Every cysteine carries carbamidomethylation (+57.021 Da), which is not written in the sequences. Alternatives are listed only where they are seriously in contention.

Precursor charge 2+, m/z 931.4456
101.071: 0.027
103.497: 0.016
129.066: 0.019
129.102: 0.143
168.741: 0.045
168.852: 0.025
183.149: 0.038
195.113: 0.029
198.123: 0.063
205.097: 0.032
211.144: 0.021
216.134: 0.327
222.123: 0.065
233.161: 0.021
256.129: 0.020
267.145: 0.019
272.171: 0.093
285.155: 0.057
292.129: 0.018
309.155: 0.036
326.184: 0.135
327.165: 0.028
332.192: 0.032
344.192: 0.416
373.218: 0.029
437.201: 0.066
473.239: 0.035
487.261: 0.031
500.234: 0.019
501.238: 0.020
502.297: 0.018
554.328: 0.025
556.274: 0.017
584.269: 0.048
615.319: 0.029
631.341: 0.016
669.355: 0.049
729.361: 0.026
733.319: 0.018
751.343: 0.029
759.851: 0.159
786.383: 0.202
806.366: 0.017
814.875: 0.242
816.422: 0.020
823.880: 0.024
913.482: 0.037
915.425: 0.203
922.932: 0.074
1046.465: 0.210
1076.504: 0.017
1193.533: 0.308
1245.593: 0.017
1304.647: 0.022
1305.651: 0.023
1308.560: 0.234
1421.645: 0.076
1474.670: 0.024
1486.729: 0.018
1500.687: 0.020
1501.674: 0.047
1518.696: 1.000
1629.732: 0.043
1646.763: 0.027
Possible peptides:
1. SKQPLDFMEGNQNTPR (prob. 99%)
Mods: none
Chemical formula: C78H124N24O27S
Calculated mass: 1860.8788 Da
Precursor mass error: -1.2 ppm
Share of listed intensity explained: 82%
Bonds covered: 13 of 15
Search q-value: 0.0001
Protein match: Inactive phospholipase C-like protein 1 (PLCL1, Q15111)
Organism: Homo sapiens
Observed mass: 1860.877 Da
Annotated peaks:
101.071: 0.027 immonium Q
103.497: 0.016 ?
129.066: 0.019 ?
129.102: 0.143 ?
168.741: 0.045 ?
168.852: 0.025 ?
183.149: 0.038 PL-CO internal
195.113: 0.029 ?
198.123: 0.063 b2-H2O+
205.097: 0.032 ?
211.144: 0.021 PL internal
216.134: 0.327 b2+
222.123: 0.065 ?
233.161: 0.021 ?
256.129: 0.020 ?
267.145: 0.019 ?
272.171: 0.093 y2+
285.155: 0.057 ?
292.129: 0.018 ?
309.155: 0.036 ?
326.184: 0.135 b3-H2O+
327.165: 0.028 b3-NH3+
332.192: 0.032 ?
344.192: 0.416 b3+
373.218: 0.029 y3+
437.201: 0.066 ?
473.239: 0.035 PLDF internal
487.261: 0.031 y4+
500.234: 0.019 ?
501.238: 0.020 ?
502.297: 0.018 ?
554.328: 0.025 b5+
556.274: 0.017 ?
584.269: 0.048 ?
615.319: 0.029 y5+
631.341: 0.016 ?
669.355: 0.049 b6+
729.361: 0.026 y6+
733.319: 0.018 PLDFME internal
751.343: 0.029 y13-NH3++
759.851: 0.159 y13++
786.383: 0.202 y7+
806.366: 0.017 ?
814.875: 0.242 y14-H2O++
816.422: 0.020 b7+
823.880: 0.024 y14++
913.482: 0.037 ?
915.425: 0.203 y8+
922.932: 0.074 precursor-NH3++
1046.465: 0.210 y9+
1076.504: 0.017 b9+
1193.533: 0.308 y10+
1245.593: 0.017 ?
1304.647: 0.022 ?
1305.651: 0.023 ?
1308.560: 0.234 y11+
1421.645: 0.076 y12+
1474.670: 0.024 ?
1486.729: 0.018 ?
1500.687: 0.020 y13-H2O+
1501.674: 0.047 y13-NH3+
1518.696: 1.000 y13+
1629.732: 0.043 y14-NH3+
1646.763: 0.027 y14+

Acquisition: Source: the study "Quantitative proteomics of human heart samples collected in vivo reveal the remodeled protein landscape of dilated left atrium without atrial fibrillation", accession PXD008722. The sample originates from Homo sapiens. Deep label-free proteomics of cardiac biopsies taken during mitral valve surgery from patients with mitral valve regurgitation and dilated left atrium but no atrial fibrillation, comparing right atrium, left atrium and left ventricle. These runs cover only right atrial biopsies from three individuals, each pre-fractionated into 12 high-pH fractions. The sample: material: right atrium biopsy; clinical group: mitral valve regurgitation; fraction: 12. Enzymatic digestion was performed using trypsin. Which instrument and fragmentation? Q Exactive and HCD.